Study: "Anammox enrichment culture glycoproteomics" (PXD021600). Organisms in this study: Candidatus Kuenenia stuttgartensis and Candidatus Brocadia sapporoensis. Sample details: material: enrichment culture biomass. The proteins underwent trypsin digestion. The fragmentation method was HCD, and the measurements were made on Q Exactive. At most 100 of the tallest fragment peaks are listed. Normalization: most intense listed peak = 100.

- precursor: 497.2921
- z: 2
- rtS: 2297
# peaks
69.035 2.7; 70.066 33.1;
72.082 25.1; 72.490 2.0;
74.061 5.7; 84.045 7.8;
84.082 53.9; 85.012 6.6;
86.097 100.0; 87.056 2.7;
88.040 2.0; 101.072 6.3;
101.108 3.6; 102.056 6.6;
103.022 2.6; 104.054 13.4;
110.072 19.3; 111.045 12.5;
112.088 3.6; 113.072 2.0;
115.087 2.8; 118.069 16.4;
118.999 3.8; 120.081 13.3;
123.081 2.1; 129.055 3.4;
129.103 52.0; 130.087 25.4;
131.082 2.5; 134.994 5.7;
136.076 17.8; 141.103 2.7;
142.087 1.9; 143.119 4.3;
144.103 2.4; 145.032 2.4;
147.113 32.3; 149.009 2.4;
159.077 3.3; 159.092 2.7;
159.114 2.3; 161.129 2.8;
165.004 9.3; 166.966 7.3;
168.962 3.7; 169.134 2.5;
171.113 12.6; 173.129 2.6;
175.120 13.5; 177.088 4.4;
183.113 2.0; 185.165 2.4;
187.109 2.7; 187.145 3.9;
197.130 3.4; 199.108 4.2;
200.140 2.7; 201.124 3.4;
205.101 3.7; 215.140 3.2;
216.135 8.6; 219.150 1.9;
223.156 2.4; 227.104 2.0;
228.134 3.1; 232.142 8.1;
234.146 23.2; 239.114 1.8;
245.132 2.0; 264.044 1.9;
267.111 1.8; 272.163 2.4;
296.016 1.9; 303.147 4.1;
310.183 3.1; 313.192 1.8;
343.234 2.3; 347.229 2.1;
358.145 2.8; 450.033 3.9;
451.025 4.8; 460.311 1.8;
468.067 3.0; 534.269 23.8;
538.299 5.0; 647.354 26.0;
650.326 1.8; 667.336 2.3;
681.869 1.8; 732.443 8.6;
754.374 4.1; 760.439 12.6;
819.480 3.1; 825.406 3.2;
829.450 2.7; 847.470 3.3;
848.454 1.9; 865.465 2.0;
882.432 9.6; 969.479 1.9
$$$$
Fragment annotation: 72.082 is imm V, 84.082 is imm K-NH3, 86.097 is imm L/I, 88.040 is imm D, 101.108 is imm K, 112.088 is imm R-NH3, 129.103 is y1-H2O, 130.087 is y1-NH3, 136.076 is imm Y, 147.113 is y1, 216.135 is y2-H2O, 234.146 is y2, 303.147 is b2-NH3, 347.229 is y3, 460.311 is y4, 534.269 is b4, 647.354 is b5, 732.443 is a6, 760.439 is b6, 819.480 is a7, 847.470 is b7
Top hit: YRVDLLSK
Chance of being right: 95%
Mods: none | Theoretical neutral mass: 992.5655 Da | Mass error: +4.2 ppm | Share of listed intensity explained: 54% | Backbone bonds with an ion: 4 of 7 | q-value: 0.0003 | Protein match: Regulatory protein P-II for glutamine synthetase (nrp, Q1PX08) | Protein positions: 51-58 | Order not shown by the fragments: Y1-D4